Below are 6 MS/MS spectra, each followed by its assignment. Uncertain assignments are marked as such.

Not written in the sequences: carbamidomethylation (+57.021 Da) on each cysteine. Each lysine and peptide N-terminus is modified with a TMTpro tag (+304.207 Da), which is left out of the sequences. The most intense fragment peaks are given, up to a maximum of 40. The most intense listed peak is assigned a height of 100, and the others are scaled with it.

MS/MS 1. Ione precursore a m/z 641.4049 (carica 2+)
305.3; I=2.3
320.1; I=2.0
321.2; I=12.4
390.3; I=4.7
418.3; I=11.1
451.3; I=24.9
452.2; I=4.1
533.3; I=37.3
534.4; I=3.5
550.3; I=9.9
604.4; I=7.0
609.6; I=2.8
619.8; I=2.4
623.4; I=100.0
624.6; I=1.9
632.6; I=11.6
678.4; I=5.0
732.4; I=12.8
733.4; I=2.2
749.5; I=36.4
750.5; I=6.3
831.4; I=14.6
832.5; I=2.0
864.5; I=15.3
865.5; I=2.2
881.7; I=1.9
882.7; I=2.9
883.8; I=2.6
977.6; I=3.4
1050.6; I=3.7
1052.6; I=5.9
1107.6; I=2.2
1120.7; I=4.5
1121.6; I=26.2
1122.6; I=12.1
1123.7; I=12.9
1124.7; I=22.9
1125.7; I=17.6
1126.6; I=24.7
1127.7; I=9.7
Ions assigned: none made
Putative peptide: no reliable match

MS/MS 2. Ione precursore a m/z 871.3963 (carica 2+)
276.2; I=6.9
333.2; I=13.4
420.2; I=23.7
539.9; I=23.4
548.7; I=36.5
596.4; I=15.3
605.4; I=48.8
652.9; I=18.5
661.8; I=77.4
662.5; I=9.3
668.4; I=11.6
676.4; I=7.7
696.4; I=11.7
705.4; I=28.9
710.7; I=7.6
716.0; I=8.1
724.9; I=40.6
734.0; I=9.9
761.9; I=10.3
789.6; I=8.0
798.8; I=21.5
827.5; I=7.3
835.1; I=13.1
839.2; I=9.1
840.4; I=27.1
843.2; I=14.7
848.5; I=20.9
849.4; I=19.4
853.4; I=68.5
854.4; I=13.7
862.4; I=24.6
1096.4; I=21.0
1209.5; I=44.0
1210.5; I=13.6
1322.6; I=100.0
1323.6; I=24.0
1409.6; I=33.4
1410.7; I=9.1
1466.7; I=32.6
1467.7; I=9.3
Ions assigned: none made
Putative peptide: unknown

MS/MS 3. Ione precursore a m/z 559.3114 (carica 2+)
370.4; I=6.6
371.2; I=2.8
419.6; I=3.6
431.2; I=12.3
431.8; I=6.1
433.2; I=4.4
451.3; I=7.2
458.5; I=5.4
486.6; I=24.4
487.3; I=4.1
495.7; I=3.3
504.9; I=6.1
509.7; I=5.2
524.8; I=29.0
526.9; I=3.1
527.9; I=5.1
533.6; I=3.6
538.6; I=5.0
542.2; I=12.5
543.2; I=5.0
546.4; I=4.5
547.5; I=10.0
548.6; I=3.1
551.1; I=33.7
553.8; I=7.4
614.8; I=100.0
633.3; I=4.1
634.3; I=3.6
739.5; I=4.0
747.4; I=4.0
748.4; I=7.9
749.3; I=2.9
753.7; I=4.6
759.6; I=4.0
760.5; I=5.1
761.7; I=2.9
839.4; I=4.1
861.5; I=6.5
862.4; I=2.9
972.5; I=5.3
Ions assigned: none made
Putative peptide: unknown

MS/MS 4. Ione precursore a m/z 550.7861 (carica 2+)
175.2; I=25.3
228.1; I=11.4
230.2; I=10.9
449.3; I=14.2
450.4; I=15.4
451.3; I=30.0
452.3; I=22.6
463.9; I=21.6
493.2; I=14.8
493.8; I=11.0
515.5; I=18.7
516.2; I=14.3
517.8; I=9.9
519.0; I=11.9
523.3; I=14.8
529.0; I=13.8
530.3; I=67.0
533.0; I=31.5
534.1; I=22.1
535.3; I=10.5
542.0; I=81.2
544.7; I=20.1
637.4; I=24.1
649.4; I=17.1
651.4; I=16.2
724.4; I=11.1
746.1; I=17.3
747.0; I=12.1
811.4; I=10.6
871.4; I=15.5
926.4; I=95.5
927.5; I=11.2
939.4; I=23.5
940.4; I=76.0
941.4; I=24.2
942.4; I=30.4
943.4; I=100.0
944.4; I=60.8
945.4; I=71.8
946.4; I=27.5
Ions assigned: 175.2 is y1 | 452.3 is b1 | 523.3 is b2 | 542.0 is p-H2O++ | 637.4 is b3 | 649.4 is y6 | 724.4 is b4 | 811.4 is b5 | 926.4 is b6 | 927.5 is b6 13C
Putative peptide: FANSSDR
Confidence: 80%
Also possible: anything else (20%)

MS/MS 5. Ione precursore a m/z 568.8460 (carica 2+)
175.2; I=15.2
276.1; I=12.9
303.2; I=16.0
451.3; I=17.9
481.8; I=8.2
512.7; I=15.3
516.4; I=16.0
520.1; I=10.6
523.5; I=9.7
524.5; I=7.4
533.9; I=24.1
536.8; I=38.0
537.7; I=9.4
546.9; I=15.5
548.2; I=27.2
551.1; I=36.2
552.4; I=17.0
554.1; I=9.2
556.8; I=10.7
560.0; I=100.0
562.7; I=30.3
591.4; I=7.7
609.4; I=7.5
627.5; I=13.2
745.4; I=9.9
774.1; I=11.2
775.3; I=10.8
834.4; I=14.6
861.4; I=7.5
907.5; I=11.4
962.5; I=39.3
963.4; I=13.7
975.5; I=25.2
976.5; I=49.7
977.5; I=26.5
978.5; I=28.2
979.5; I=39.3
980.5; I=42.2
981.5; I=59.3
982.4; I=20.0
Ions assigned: none made
Putative peptide: unidentified

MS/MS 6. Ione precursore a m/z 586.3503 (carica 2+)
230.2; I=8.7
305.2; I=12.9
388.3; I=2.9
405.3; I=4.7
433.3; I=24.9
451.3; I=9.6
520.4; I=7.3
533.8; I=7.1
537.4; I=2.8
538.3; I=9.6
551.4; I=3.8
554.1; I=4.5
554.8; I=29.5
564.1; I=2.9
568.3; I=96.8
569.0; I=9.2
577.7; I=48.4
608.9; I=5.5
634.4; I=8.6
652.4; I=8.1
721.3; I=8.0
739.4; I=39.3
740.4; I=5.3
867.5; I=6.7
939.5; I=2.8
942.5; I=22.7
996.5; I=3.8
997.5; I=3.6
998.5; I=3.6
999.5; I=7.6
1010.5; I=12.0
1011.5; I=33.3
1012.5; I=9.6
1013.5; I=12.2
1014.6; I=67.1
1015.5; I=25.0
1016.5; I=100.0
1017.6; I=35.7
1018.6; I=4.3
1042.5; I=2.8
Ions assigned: none made
Putative peptide: no peptide assigned

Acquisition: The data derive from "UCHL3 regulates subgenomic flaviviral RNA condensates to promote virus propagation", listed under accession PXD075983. The sample was sourced from Homo sapiens. Protein digestion was performed with trypsin. Spectra were recorded on Q Exactive HF using CID fragmentation. Expect fragment mass errors of up to 0.5 m/z.